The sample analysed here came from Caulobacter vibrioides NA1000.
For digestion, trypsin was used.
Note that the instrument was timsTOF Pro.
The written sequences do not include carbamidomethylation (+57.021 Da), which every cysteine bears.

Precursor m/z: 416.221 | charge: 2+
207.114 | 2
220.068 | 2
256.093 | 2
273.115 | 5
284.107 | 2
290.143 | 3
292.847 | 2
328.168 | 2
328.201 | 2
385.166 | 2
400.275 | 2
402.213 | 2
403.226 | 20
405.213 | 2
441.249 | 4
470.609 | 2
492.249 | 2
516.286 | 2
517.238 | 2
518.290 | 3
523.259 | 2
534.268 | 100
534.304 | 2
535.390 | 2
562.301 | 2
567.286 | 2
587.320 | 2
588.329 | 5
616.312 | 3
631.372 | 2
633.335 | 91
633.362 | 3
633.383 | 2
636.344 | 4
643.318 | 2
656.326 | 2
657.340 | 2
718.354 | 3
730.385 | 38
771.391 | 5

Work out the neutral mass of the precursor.
From (m/z − 1.00728) × 2 we get 830.427 Da.

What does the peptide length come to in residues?
Residues: 7.

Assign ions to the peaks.
290.143 = y2; 403.226 = y3; 534.268 = y4; 633.335 = y5; 730.385 = y6; 273.115 = y2-NH3; 517.238 = y4-NH3; 616.312 = y5-NH3; 328.168 = internal-PVM; 441.249 = internal-PVMI

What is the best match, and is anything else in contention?
TPVMIDR
Est. probability: 0.99